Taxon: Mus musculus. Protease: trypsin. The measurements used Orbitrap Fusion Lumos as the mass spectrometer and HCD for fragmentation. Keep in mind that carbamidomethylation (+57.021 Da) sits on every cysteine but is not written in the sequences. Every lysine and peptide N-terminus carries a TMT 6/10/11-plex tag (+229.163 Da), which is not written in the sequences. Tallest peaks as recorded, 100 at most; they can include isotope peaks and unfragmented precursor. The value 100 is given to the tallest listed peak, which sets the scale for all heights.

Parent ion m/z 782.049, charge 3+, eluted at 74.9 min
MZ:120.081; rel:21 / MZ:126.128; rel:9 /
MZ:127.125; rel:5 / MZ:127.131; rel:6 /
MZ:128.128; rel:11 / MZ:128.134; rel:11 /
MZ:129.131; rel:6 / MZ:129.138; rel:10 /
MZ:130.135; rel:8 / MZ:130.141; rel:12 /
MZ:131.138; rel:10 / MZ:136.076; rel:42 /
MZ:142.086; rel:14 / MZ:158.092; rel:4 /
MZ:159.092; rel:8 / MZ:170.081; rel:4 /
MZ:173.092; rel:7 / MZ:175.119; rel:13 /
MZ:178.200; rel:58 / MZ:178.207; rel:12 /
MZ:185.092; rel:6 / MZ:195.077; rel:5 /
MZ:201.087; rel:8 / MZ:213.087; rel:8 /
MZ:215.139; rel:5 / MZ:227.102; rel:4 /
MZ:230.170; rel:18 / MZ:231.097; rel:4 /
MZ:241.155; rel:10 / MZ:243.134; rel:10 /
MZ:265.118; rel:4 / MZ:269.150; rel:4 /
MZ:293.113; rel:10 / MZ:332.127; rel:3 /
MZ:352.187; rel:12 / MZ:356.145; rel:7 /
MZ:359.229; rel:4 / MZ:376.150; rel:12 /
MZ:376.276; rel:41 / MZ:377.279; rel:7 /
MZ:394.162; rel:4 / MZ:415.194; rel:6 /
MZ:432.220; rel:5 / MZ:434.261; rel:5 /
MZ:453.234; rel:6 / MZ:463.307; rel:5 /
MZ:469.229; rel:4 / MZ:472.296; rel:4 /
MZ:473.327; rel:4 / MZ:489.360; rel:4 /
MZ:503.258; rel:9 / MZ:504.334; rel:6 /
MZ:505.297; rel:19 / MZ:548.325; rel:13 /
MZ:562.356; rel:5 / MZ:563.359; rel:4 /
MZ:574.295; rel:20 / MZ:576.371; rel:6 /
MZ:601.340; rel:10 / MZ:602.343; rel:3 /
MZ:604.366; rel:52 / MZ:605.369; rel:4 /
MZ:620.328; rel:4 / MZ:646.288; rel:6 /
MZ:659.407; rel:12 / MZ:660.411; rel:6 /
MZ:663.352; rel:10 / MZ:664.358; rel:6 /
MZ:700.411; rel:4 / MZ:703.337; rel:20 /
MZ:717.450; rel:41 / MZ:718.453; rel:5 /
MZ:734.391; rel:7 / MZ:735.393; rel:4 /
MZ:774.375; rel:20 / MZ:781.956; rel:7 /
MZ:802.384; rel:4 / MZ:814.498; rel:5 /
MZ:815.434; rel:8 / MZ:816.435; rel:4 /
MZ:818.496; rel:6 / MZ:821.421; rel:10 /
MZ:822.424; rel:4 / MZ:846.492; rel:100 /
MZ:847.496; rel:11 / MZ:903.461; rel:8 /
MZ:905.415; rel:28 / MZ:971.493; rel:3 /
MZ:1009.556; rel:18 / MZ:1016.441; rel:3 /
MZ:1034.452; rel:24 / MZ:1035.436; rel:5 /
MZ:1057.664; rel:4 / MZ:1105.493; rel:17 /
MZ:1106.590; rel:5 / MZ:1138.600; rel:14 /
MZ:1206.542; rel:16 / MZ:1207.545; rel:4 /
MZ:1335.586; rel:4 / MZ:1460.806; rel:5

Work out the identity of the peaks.
175.119: y1 +R, 432.220: y3 +QE, 503.258: y4 +A, 574.295: y5 +A, 703.337: y6 +E, 774.375: y7 +A, 905.415: y8 +M, 1034.452: y9 +E, 1105.493: y10 +A, 1206.542: y11 +T, 1335.586: y12 +E, 434.261: b2 +GF, 505.297: b3 +A, 604.366: b4 +V, 717.450: b5 +L, 846.492: b6 +E, 1009.556: b7 +Y, 1138.600: b8 +E, 158.092: y1-NH3, 415.194: y3-NH3, 1016.441: y9-H2O, 576.371: a4, 818.496: a6, 173.092: internal TA, 201.087: internal AE, 213.087: internal ET-H2O, 215.139: internal LE-CO, 231.097: internal ET, 243.134: internal LE, 265.118: internal EY-CO, 293.113: internal EY, 332.127: internal AEM, 376.150: internal YET-H2O, 394.162: internal YET, 120.081: imm. F, 136.076: imm. Y, 230.170: intact tag, 126.128: reporter ion, 127.125: reporter ion, 127.131: reporter ion, 128.128: reporter ion, 128.134: reporter ion, 129.131: reporter ion, 129.138: reporter ion, 130.135: reporter ion, 130.141: reporter ion, 131.138: reporter ion, 605.369: b4 isotope, 718.453: b5 isotope, 847.496: b6 isotope, 1207.545: y11 isotope

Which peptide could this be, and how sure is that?
GFAVLEYETAEMAEAAQER
ID confidence: 99%

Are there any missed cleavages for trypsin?
No.

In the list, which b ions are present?
b2, b3, b4, b5, b6, b7 and b8.